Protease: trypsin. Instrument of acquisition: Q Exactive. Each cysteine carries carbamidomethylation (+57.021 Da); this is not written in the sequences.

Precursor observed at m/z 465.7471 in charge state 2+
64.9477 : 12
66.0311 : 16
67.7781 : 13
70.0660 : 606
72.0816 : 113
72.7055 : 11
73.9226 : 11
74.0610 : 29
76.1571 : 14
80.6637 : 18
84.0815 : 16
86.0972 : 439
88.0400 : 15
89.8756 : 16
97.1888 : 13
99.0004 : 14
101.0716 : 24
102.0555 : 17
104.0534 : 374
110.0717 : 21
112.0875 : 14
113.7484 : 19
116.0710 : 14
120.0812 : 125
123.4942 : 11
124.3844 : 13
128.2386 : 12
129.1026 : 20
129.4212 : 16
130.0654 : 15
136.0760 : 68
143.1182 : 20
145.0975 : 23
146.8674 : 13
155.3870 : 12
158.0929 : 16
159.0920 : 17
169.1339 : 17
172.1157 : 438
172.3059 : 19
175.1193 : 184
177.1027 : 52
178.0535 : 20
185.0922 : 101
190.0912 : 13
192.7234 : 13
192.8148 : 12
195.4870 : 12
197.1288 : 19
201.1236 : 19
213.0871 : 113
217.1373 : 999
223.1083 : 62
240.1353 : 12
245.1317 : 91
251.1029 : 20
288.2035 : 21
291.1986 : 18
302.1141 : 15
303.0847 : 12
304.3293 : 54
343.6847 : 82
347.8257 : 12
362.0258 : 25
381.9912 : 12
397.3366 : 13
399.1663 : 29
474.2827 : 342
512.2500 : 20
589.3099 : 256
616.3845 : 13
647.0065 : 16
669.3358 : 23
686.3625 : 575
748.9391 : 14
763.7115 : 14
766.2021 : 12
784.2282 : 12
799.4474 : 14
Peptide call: MLPDWLR
Confidence in the match: 99%
Elemental formula: C43H67N11O10S
Calculated monoisotopic mass: 929.4793 Da
Error: +0.4 ppm
Matched intensity: 72%
Bond coverage: 6 of 6
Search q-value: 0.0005
Measured neutral mass: 929.480 Da
Peptide ends: one end was not made by the enzyme
Residues whose order the peaks leave open: none
Peak identities: {"P immonium": 70.0660, "L/I immonium": 86.0972, "D immonium": 88.0400, "M immonium": 104.0534, "R-NH3 immonium": 112.0875, "y(1)-NH3": 158.0929, "W immonium": 159.0920, "y(1)": 175.1193, "int(PD-CO)": 185.0922, "int(PD)": 213.0871, "a(2)": 217.1373, "b(2)": 245.1317, "y(2)": 288.2035, "int(DW)": 302.1141, "y(5)^2": 343.6847, "int(PDW)": 399.1663, "y(3)": 474.2827, "int(LPDW)": 512.2500, "y(4)": 589.3099, "y(5)-NH3": 669.3358, "y(5)": 686.3625, "y(6)": 799.4474}